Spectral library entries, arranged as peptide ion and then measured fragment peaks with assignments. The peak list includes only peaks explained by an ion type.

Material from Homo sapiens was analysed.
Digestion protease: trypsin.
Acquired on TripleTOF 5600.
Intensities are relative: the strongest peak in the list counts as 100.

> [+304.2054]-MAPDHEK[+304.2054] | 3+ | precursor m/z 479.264
[110.072,76] <H immonium>
[305.213,38] <whole tag>
[408.252,13] <a1>
[436.254,100] <b1>
[451.312,65] <y1>
[493.240,16] <b6 2+>
[507.295,71] <b2>
[562.345,18] <y2-H2O>
[580.364,50] <y2>
[717.413,16] <y3>
[719.361,64] <b4>
[832.438,8] <y4>
Confidence in the match: 99%

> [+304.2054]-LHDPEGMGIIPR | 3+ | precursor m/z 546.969
[104.052,5] <M immonium>
[110.071,56] <H immonium>
[111.073,6] <H immonium iso1>
[175.118,10] <y1>
[199.108,16] <internal PE-CO>
[213.089,4] <internal DP>
[227.104,11] <internal PE>
[246.089,4] <internal GMG>
[253.093,19] <internal HD>
[255.147,20] <y2-NH3>
[272.172,20] <y2>
[278.181,9] <b2 2+>
[284.124,11] <internal PEG>
[305.211,21] <whole tag>
[385.258,6] <y3>
[390.297,11] <a1>
[418.292,100] <b1>
[527.357,6] <a2>
[538.344,7] <y5-NH3>
[555.359,41] <b2>
[670.383,48] <b3>
[686.396,7] <y6>
[743.425,31] <y7>
[854.458,8] <y8-H2O>
[872.466,23] <y8>
[953.502,7] <b6>
[969.525,52] <y9>
Confidence in the match: 99%